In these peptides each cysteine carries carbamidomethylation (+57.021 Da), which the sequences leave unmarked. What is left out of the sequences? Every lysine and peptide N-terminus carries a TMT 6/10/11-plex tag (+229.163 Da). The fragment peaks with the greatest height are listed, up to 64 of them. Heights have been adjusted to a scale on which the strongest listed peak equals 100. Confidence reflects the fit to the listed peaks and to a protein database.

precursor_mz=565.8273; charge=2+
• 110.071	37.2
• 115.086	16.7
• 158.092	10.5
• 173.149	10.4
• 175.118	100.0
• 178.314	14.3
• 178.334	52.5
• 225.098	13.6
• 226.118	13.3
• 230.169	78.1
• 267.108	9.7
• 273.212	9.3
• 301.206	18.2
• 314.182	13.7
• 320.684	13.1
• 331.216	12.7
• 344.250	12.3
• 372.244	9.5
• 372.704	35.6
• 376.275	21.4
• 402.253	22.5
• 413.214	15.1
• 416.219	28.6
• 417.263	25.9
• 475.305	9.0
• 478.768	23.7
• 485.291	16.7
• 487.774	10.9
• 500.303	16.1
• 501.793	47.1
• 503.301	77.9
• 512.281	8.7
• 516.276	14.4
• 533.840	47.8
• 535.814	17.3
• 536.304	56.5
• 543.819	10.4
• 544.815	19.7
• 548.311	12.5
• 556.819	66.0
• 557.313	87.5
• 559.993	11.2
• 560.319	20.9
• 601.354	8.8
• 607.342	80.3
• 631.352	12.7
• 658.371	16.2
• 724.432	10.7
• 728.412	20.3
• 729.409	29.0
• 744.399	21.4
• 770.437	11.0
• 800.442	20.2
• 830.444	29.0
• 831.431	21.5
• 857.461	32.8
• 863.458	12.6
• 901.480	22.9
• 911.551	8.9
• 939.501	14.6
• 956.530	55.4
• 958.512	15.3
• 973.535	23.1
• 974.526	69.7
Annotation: 175.118 is y(1) +R; 631.352 is y(7); 830.444 is y(9) +AQ; 301.206 is b(1) +A; 372.244 is b(2) +A; 500.303 is b(3) +Q; 601.354 is b(4) +T; 658.371 is b(5) +G; 729.409 is b(6) +A; 800.442 is b(7) +A; 857.461 is b(8) +G; 956.530 is b(9) +V; 158.092 is y(1)-NH3; 314.182 is y(3)-NH3; 939.501 is b(9)-NH3; 273.212 is a(1); 344.250 is a(2); 556.819 is p-H2O 2+; 557.313 is p-NH3 2+; 230.169 is cleaved tag
Match: AAQTGAAGVR (99%)
Molecular formula: C44[13C]4H84N15[15N]O15 | Intensity explained: 38% | Backbone bonds with an ion: 9 of 9 | Organism: Homo sapiens | Residues whose order the peaks leave open: none

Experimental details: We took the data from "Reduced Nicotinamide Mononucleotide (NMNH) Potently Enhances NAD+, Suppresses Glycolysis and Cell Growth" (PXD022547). Source organism: Homo sapiens. Protein cleavage by trypsin. Instrument: Orbitrap Fusion Lumos (fragmentation by HCD).